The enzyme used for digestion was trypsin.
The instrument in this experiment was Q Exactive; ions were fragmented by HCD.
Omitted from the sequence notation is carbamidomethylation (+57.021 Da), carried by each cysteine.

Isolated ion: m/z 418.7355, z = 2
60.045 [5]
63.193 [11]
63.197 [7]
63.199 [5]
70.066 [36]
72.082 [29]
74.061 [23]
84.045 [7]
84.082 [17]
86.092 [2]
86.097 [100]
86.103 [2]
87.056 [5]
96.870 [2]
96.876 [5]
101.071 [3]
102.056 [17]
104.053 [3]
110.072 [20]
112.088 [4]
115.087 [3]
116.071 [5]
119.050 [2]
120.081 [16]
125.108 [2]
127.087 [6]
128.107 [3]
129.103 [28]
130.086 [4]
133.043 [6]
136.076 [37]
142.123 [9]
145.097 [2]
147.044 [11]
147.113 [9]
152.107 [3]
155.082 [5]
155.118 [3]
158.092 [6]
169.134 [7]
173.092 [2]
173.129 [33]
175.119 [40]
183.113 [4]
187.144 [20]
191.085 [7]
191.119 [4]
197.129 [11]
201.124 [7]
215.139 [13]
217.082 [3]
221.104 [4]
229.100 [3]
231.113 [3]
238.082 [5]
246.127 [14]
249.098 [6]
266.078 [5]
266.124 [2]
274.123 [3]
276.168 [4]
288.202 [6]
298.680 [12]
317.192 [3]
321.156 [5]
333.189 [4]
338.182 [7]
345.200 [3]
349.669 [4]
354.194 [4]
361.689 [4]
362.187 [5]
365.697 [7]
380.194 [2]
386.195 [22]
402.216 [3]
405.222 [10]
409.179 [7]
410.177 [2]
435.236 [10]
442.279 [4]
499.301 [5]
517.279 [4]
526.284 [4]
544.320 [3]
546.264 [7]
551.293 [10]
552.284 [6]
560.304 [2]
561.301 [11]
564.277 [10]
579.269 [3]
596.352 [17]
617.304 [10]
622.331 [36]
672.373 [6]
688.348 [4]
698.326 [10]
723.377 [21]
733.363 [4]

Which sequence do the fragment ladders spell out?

A precursor at m/z 418.7355 with charge 2+ means a neutral mass of 835.456 Da.

The y-ion series, read from the C-terminus, with a start of 19.018 (water plus a proton):
y1 175.119: +156.101 = R
y2 338.182: +163.063 = Y
y4 551.293: +213.111 = a gap, perhaps G + R, or N + V
y5 622.331: +71.038 = A
y6 723.377: +101.046 = T
What is left from the last y ion to MH+: 113.09 = L/I

Together the steps give LTA<213.111>YR, with each open stretch written as its mass. Any L could be I.

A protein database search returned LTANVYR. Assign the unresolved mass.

The gap of 213.111 is NV, calculated 213.111.
The whole peptide comes to 835.455 Da, against 835.456 measured.

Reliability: strong, 95%
Annotated peaks: 175.119 = y1 | 338.182 = y2 | 551.293 = y4 | 622.331 = y5 | 723.377 = y6 | 215.139 = b2 | 158.092 = y1-NH3 | 321.156 = y2-NH3 | 197.129 = b2-H2O | 187.144 = a2 | 72.082 = immonium V | 74.061 = immonium T | 86.097 = immonium L/I | 87.056 = immonium N | 112.088 = immonium R-NH3 | 136.076 = immonium Y